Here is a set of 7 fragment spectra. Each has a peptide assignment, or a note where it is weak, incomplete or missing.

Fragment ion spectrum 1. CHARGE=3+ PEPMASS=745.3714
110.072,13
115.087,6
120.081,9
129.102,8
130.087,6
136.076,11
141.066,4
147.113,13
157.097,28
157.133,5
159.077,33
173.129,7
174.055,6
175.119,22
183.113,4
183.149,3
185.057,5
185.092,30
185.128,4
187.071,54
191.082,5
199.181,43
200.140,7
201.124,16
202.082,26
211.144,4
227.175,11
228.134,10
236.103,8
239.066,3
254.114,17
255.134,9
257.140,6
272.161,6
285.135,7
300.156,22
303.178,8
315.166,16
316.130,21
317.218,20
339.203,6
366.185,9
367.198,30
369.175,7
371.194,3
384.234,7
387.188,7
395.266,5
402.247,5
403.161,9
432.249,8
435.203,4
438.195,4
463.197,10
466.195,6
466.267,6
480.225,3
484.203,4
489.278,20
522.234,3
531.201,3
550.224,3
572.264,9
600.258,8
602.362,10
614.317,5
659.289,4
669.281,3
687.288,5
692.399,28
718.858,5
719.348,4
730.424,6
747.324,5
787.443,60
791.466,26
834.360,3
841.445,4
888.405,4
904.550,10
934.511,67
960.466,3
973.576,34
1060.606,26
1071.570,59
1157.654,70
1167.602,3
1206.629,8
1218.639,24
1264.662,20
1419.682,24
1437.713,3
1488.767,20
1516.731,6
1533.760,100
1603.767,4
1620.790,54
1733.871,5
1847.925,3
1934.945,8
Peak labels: 175.119 y1+ +R, 303.178 y2+ +Q, 402.247 y3+ +V, 489.278 y4+ +S, 602.362 y5+ +I, 730.424 y6+ +Q, 787.443 y7+ +G, 934.511 y8+ +F, 1071.570 y9+ +H, 1218.639 y10+ +F, 718.858 y11++ +W[+31.9898], 1533.760 y12+ +P, 1620.790 y13+ +S, 1733.871 y14+ +L, 1847.925 y15+ +N, 1934.945 y16+ +S, 187.071 b2+ +DA, 300.156 b3+ +L, 387.188 b4+ +S, 614.317 b6+ +NL, 384.234 y3-H2O+, 1419.682 y11-NH3+, 1516.731 y12-NH3+, 1603.767 y13-NH3+, 369.175 b4-H2O+, 484.203 b5-NH3+, 159.077 a2+, 272.161 a3+, 157.097 int(SP-CO), 157.133 int(AL-CO), 173.129 int(LS-CO), 183.113 int(LS-H2O), 185.092 int(SP), 185.128 int(AL), 200.140 int(NL-CO), 201.124 int(LS), 202.082 int(SN), 228.134 int(NL), 257.140 int(FH-CO), 285.135 int(FH), 315.166 int(LSN), 316.130 int(PW[+31.9898]), 403.161 int(SPW[+31.9898]), 463.197 int(PW[+31.9898]F), 600.258 int(PW[+31.9898]FH), 747.324 int(PW[+31.9898]FHF), 110.072 imm. H, 120.081 imm. F
Peptide call: DALSNLSPW[+31.9898]FHFGQISVQR (confidence 90%)

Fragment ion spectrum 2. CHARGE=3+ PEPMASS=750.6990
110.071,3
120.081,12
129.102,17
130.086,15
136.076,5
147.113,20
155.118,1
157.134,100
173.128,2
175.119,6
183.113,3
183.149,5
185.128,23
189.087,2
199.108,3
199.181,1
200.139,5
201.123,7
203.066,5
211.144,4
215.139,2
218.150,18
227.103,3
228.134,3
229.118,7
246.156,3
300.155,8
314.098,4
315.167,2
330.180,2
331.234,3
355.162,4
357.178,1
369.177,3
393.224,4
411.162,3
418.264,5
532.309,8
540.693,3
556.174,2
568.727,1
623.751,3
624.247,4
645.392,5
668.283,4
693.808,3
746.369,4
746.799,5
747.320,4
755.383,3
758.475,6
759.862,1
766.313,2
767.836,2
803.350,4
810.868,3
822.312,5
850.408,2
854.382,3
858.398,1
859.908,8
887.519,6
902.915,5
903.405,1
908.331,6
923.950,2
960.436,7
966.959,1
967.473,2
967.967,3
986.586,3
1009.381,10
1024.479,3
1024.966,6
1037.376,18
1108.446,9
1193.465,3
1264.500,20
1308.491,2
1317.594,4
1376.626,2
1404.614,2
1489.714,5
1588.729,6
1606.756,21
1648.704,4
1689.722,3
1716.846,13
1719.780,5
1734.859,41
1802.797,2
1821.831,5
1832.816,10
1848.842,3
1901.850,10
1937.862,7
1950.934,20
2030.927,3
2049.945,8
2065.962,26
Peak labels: 147.113 y1+ +K, 218.150 y2+ +A, 331.234 y3+ +L, 418.264 y4+ +S, 532.309 y5+ +N, 645.392 y6+ +L, 758.475 y7+ +L, 887.519 y8+ +E, 986.586 y9+ +V, 1734.859 y15+, 1950.934 y17+ +SE, 2065.962 y18+ +D, 185.128 b2+ +AI, 300.155 b3+ +D, 908.331 b8+, 1037.376 b9+ +E, 1264.500 b11+ +VQ, 1832.816 b16+, 129.102 y1-H2O+, 130.086 y1-NH3+, 200.139 y2-H2O+, 201.123 y2-NH3+, 1716.846 y15-H2O+, 966.959 y17-H2O++, 1024.479 y18-H2O++, 1024.966 y18-NH3++, 369.177 b4-H2O+, 1901.850 b17-H2O+, 157.134 a2+, 1009.381 a9+, 199.108 int(EP-CO), 203.066 int(DS), 227.103 int(EP), 228.134 int(VQ), 229.118 int(ID), 315.167 int(LNS), 357.178 int(QEV)
Peptide call: AIDSEPEQEVQVELLNSLAK with a calcium ion in place of two protons (+37.947 Da) (unlocalised) (confidence 90%)

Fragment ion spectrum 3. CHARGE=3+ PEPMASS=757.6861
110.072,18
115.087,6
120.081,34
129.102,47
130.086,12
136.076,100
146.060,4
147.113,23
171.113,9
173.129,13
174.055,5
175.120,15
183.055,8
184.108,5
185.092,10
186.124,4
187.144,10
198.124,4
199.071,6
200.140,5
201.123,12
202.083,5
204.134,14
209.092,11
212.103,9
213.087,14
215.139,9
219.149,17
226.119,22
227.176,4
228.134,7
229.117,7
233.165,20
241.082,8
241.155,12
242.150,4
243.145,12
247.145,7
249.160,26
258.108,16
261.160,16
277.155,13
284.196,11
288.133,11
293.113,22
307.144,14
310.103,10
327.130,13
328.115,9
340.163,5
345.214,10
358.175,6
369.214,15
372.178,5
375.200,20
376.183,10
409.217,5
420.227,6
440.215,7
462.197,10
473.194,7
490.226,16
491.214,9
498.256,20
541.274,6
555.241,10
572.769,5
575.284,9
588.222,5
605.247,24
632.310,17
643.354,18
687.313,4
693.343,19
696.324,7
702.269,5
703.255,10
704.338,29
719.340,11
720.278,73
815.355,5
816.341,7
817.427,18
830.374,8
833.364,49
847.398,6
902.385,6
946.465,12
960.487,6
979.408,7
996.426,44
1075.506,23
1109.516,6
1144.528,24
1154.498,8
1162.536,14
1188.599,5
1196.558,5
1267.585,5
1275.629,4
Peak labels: 147.113 y1+ +K, 204.134 y2+ +G, 375.200 y4+ +GN, 490.226 y5+ +D, 605.247 y6+ +D, 720.278 y7+ +N[+0.9840], 833.364 y8+ +L, 996.426 y9+ +Y, 1109.516 y10+ +I, 1196.558 y11+ +S, 243.145 b2+ +NK, 541.274 b5+ +PSN, 704.338 b6+ +Y, 817.427 b7+ +L, 409.217 b7++, 946.465 b8+ +E, 1075.506 b9+ +E, 1162.536 b10+ +S, 1275.629 b11+ +I, 129.102 y1-H2O+, 130.086 y1-NH3+, 186.124 y2-H2O+, 358.175 y4-NH3+, 473.194 y5-NH3+, 588.222 y6-NH3+, 702.269 y7-H2O+, 703.255 y7-NH3+, 815.355 y8-H2O+, 816.341 y8-NH3+, 979.408 y9-NH3+, 226.119 b2-NH3+, 687.313 b6-NH3+, 1144.528 b10-H2O+, 572.769 b10-H2O++, 173.129 int(SI-CO), 185.092 int(PS), 201.123 int(SI), 202.083 int(SN), 229.117 int(LN[+0.9840]), 249.160 int(YL-CO), 277.155 int(YL), 372.178 int(LEE), 462.197 int(PSNY), 575.284 int(PSNYL), 136.076 imm. Y
Peptide call: NKPSNYLEESIYLN[+0.9840]DDGNGK (confidence 60%) / NKPSNYLEESIYLNDDGN[+0.9840]GK (confidence 40%)

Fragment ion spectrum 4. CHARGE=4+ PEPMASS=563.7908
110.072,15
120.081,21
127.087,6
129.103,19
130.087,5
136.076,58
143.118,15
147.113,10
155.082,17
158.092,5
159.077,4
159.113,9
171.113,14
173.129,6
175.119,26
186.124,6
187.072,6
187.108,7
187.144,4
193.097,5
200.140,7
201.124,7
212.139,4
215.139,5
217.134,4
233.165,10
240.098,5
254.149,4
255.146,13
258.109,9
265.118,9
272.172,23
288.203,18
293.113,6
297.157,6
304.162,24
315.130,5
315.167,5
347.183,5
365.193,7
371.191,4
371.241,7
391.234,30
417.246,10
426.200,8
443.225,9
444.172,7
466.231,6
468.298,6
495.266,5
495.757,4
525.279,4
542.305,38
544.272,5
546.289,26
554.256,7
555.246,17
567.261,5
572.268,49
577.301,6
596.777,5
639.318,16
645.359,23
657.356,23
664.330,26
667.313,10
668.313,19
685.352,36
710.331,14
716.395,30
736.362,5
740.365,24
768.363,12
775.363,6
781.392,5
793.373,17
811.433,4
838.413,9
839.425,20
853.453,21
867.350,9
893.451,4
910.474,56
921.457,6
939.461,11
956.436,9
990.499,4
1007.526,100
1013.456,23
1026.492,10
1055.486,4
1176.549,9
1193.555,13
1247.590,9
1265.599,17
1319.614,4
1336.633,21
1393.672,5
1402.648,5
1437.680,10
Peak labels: 175.119 y1+ +R, 288.203 y2+ +L, 417.246 y3+ +E, 546.289 y4+ +E, 645.359 y5+ +V, 716.395 y6+ +A, 365.193 b3+ +NLH, 1265.599 b12+, 1336.633 b13+ +A, 1437.680 b14+ +T, 158.092 y1-NH3+, 347.183 b3-H2O+, 1176.549 b11-H2O+, 1247.590 b12-H2O+, 1319.614 b13-NH3+, 200.140 a2+, 110.072 imm. H
Peptide call: NLHNAANRN[+0.9840]STAATVAVEELR (confidence 35%) / NLHN[+0.9840]AANRNSTAATVAVEELR (confidence 30%) / NLHNAAN[+0.9840]RNSTAATVAVEELR (confidence 25%)

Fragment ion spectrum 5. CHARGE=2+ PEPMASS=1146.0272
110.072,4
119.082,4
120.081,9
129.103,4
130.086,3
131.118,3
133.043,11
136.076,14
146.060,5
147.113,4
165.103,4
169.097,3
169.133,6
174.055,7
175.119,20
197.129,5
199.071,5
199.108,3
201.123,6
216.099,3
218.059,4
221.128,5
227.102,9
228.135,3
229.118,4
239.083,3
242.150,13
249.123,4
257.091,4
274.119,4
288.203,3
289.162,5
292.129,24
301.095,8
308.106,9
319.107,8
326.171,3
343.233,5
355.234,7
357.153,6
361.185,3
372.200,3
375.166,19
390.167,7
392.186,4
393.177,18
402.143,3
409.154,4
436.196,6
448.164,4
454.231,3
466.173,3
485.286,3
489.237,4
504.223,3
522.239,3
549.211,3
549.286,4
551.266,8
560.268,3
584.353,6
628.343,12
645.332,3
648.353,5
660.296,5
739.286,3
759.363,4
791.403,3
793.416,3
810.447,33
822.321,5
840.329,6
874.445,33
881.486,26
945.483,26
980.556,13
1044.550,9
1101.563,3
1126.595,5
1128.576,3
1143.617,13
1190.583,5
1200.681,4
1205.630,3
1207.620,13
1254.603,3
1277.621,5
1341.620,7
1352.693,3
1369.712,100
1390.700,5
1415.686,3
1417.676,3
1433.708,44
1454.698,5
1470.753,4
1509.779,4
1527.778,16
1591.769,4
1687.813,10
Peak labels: 175.119 y1+ +R, 289.162 y2+ +N, 436.196 y3+ +M[+15.9949], 549.286 y4+ +I, 648.353 y5+ +V, 874.445 y7+ +PE, 945.483 y8+ +A, 1044.550 y9+ +V, 1207.620 y10+ +Y, 1433.708 y12+ +PE, 1591.769 y14+ +GT, 292.129 b2+ +TW[+3.9949], 393.177 b3+ +T, 372.200 y3-CH4SO+, 485.286 y4-CH4SO+, 584.353 y5-CH4SO+, 810.447 y7-CH4SO+, 881.486 y8-CH4SO+, 980.556 y9-CH4SO+, 1143.617 y10-CH4SO+, 1190.583 y10-NH3+, 1369.712 y12-CH4SO+, 1470.753 y13-CH4SO+, 759.363 y13-NH3++, 1527.778 y14-CH4SO+, 1687.813 y15-CH4SO+, 274.119 b2-H2O+, 375.166 b3-H2O+, 522.239 b4-H2O+, 739.286 b6-H2O+, 840.329 b7-H2O+, 301.095 int(C[+57.0215]GT-H2O), 319.107 int(C[+57.0215]GT), 326.171 int(PEV), 390.167 int(PEY), 409.154 int(TFC[+57.0215]), 466.173 int(TFC[+57.0215]G), 489.237 int(PEYV), 560.268 int(PEYVA), 120.081 imm. F, 133.043 imm. C(cam), 136.076 imm. Y
Peptide call: TW[+3.9949]TFC[+57.0215]GTPEYVAPEVIM[+15.9949]NR (confidence 90%)

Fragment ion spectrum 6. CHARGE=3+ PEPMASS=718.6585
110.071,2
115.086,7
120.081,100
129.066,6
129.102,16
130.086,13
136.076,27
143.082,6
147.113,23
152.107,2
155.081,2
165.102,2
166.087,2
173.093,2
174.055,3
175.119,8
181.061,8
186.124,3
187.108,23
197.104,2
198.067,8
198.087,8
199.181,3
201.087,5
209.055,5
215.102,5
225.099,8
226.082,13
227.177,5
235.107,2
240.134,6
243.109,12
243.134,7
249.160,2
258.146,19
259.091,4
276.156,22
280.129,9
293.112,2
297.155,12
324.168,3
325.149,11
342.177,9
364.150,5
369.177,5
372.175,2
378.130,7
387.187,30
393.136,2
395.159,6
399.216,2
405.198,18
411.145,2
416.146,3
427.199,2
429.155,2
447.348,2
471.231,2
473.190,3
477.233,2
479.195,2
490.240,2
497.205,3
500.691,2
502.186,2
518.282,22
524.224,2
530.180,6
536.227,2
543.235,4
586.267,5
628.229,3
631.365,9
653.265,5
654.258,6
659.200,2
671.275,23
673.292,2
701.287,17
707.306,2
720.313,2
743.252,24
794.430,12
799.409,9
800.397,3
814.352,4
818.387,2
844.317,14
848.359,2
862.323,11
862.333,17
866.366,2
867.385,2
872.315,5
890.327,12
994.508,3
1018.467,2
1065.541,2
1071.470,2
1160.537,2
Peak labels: 147.113 y1+ +K, 276.156 y2+ +E, 405.198 y3+ +E, 518.282 y4+ +I, 631.365 y5+ +L, 794.430 y6+ +Y, 994.508 y8+ +AE, 1065.541 y9+ +A, 243.109 b2+ +QN, 342.177 b3+ +V, 628.229 b5+ +FD[+23.9581], 743.252 b6+ +D, 890.327 b7+ +F, 129.102 y1-H2O+, 130.086 y1-NH3+, 258.146 y2-H2O+, 387.187 y3-H2O+, 225.099 b2-H2O+, 226.082 b2-NH3+, 324.168 b3-H2O+, 325.149 b3-NH3+, 471.231 b4-H2O+, 872.315 b7-H2O+, 862.333 a7+, 115.086 int(AA-CO), 143.082 int(AA), 173.093 int(AE-CO), 199.181 int(LI-CO), 201.087 int(AE), 227.177 int(LI), 243.134 int(IE), 259.091 int(EE), 293.112 int(EY), 364.150 int(AEY), 372.175 int(IEE), 477.233 int(AEYL), 120.081 imm. F, 136.076 imm. Y
Peptide call: QNVFDDFQAAAEYLIEEK with an aluminium ion in place of three protons (+23.958 Da); the site is not settled (confidence 90%)

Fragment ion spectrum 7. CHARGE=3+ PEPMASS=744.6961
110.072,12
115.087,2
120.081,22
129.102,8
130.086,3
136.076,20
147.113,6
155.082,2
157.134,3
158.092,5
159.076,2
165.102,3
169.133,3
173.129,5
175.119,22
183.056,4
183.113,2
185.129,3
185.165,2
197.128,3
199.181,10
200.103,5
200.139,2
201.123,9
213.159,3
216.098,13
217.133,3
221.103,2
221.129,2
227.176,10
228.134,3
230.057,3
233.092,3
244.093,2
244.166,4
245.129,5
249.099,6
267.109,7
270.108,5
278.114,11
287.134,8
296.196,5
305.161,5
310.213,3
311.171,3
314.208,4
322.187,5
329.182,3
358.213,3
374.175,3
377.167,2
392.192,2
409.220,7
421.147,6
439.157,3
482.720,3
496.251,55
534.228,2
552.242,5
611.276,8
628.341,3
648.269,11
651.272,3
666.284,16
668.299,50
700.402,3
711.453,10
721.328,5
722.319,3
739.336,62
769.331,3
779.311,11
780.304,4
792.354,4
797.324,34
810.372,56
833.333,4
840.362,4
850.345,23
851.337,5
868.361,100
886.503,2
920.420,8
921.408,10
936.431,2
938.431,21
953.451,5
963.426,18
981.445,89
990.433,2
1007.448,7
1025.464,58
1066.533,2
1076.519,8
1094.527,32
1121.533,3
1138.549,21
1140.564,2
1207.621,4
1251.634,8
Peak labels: 175.119 y1+ +R, 322.187 y2+ +F, 409.220 y3+ +S, 496.251 y4+ +S, 611.276 y5+ +D, 668.299 y6+ +G, 739.336 y7+ +A, 810.372 y8+ +A, 938.431 y9+ +Q, 1025.464 y10+ +S, 1138.549 y11+ +L, 1251.634 y12+ +L, 267.109 b2+ +EH, 439.157 b4+ +GD, 552.242 b5+ +L, 666.284 b6+ +N, 797.324 b7+ +M, 868.361 b8+ +A, 981.445 b9+ +I, 1094.527 b10+ +L, 1207.621 b11+ +L, 158.092 y1-NH3+, 305.161 y2-NH3+, 392.192 y3-NH3+, 651.272 y6-NH3+, 721.328 y7-H2O+, 920.420 y9-H2O+, 921.408 y9-NH3+, 1007.448 y10-H2O+, 249.099 b2-H2O+, 421.147 b4-H2O+, 534.228 b5-H2O+, 648.269 b6-H2O+, 779.311 b7-H2O+, 780.304 b7-NH3+, 850.345 b8-H2O+, 851.337 b8-NH3+, 963.426 b9-H2O+, 1076.519 b10-H2O+, 769.331 a7+, 840.362 a8+, 953.451 a9+, 1066.533 a10+, 157.134 int(AI-CO), 173.129 int(LS-CO), 183.113 int(LS-H2O), 185.129 int(AI), 199.181 int(IL-CO), 200.103 int(QA), 200.139 int(LN-CO), 201.123 int(LS), 216.098 int(SQ), 227.176 int(IL), 228.134 int(LN), 244.093 int(AGD), 287.134 int(SQA), 296.196 int(LLS-H2O), 311.171 int(LSQ-H2O), 314.208 int(LLS), 329.182 int(LSQ), 110.072 imm. H, 120.081 imm. F
Peptide call: EHGDLNMAILLSQAAGDSSFR (confidence 75%) / other (confidence 25%)

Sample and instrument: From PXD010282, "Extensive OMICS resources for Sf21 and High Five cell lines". The study covers Spodoptera frugiperda and Trichoplusia ni. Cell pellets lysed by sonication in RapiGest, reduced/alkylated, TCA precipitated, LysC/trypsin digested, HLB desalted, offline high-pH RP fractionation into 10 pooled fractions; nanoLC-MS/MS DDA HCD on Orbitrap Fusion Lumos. The peptides result from digestion with trypsin. The software merged each recognised isotope cluster into one peak at charge 1.